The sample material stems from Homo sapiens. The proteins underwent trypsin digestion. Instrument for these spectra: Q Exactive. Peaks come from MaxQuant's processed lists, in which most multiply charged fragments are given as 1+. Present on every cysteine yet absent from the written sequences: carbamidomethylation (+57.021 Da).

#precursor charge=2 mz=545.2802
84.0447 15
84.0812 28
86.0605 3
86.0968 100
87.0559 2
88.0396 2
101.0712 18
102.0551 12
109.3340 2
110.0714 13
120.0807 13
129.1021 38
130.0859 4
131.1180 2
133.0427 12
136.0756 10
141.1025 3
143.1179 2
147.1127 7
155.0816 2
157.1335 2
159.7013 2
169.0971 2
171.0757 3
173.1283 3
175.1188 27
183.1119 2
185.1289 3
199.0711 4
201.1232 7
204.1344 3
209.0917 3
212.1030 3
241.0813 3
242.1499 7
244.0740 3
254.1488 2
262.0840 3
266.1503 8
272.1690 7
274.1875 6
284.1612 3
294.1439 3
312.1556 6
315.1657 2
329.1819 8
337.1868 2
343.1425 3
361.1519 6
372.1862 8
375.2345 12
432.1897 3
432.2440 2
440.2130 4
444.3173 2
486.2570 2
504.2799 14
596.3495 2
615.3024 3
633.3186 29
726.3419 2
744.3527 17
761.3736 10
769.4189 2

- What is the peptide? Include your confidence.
  QSLQEETVR 99%

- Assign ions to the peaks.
  Imm-E-H2O (84.0447) | Imm-L/I (86.0968) | a1+ (101.0712) | Imm-E (102.0551) | int(SL-CO) (173.1283) | y1+ (175.1188) | int(SL-H2O) (183.1119) | b2-NH3+ (199.0711) | int(SL) (201.1232) | int(LQ) (242.1499) | y2+ (274.1875) | b3-NH3+ (312.1556) | b3+ (329.1819) | y6-H2O++ (372.1862) | y3+ (375.2345) | b4-NH3+ (440.2130) | y4+ (504.2799) | y5+ (633.3186) | y6-NH3+ (744.3527) | y6+ (761.3736)